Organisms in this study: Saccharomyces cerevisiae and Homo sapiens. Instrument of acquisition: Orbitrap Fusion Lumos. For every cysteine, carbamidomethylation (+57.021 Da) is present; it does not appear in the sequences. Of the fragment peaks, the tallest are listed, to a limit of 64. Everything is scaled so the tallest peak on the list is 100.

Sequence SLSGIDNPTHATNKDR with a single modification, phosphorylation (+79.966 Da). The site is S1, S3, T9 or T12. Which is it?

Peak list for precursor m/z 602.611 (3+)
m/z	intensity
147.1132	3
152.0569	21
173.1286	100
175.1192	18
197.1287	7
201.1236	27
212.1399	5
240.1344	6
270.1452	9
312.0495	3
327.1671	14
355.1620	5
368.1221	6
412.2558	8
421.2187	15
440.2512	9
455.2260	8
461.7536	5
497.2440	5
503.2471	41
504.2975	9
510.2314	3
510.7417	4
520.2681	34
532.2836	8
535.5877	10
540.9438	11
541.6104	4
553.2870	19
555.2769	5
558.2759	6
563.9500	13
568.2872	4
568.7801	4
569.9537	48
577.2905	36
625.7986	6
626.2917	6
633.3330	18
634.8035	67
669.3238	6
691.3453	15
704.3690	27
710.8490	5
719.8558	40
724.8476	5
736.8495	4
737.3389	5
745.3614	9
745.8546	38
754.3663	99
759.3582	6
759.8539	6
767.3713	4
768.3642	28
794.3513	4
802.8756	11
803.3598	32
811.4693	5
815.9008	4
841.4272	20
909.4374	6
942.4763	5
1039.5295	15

With the modification at S3, the peptide reads SLS(+79.97)GIDNPTHATNKDR. On the basis of b2 at 201.1236 and y14++ at 803.3598, the site that fits is S3, not S1. y10++ at 577.2905, y11++ at 634.8035 and y13++ at 719.8558 can be matched with the modification on S3, but not with it on T9. With the modification on S3 there is a fit to y10++ at 577.2905, y11++ at 634.8035 and y13++ at 719.8558; with it on T12 there is not.

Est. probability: 99%
Interpreted peaks:
  173.1286 a2
  175.1192 y1
  201.1236 b2
  270.1452 b3-H3PO4
  327.1671 b4-H3PO4
  368.1221 b3
  421.2187 y7++
  440.2512 b5-H3PO4
  520.2681 y9++
  532.2836 y4
  555.2769 b6-H3PO4
  568.2872 y10-H2O++
  568.7801 y10-NH3++
  569.9537 precursor-H3PO4+++
  577.2905 y10++
  625.7986 y11-H2O++
  626.2917 y11-NH3++
  633.3330 y5
  634.8035 y11++
  669.3238 b7-H3PO4
  691.3453 y12++
  704.3690 y6
  710.8490 y13-H2O++
  719.8558 y13++
  754.3663 y14-H3PO4++
  767.3713 b15-H3PO4++
  794.3513 y14-H2O++
  803.3598 y14++
  841.4272 y7
  942.4763 y8
  1039.5295 y9